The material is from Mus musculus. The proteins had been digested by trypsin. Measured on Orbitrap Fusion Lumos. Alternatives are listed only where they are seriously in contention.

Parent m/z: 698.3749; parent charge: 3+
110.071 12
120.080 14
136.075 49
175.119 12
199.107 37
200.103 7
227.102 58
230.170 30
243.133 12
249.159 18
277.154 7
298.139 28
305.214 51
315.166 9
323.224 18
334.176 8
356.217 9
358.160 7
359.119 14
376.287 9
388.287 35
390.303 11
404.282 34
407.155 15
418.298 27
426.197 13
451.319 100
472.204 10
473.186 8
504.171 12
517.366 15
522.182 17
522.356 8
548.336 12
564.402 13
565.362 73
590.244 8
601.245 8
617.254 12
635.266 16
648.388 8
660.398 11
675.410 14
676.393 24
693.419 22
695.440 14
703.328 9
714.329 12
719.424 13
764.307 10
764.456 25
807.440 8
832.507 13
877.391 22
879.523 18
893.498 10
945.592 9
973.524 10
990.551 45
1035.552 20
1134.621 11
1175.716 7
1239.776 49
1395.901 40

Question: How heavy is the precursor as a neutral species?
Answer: Multiplying (m/z − 1.00728) by 3 gives a neutral mass of 2092.103 Da.

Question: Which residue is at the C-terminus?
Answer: K = lysine.

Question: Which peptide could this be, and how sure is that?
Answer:
1. IYGADDIELLPEAQNK(tmtpro), probability 0.99

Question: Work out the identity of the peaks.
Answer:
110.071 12 ?
120.080 14 ?
136.075 49 imm. Y
175.119 12 ?
199.107 37 ?
200.103 7 ?
227.102 58 ?
230.170 30 ?
243.133 12 ?
249.159 18 a2
277.154 7 b2
298.139 28 int(PEA)
305.214 51 whole tag
315.166 9 ?
323.224 18 ?
334.176 8 b3
356.217 9 int(IEL)
358.160 7 int(DIE)
359.119 14 int(GADD)
376.287 9 ?
388.287 35 ?
390.303 11 ?
404.282 34 ?
407.155 15 int(YGAD)
418.298 27 ?
426.197 13 int(PEAQ)
451.319 100 y1
472.204 10 ?
473.186 8 int(DDIE)
504.171 12 ?
517.366 15 ?
522.182 17 ?
522.356 8 ?
548.336 12 y2-17
564.402 13 ?
565.362 73 y2
590.244 8 ?
601.245 8 ?
617.254 12 b6-18
635.266 16 b6
648.388 8 ?
660.398 11 ?
675.410 14 y3-18
676.393 24 y3-17
693.419 22 y3
695.440 14 ?
703.328 9 ?
714.329 12 ?
719.424 13 ?
764.307 10 ?
764.456 25 y4
807.440 8 ?
832.507 13 ?
877.391 22 b8
879.523 18 ?
893.498 10 y5
945.592 9 ?
973.524 10 y6-17
990.551 45 y6
1035.552 20 ?
1134.621 11 ?
1175.716 7 ?
1239.776 49 ?
1395.901 40 ?

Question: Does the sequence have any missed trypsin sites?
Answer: The peptide contains none.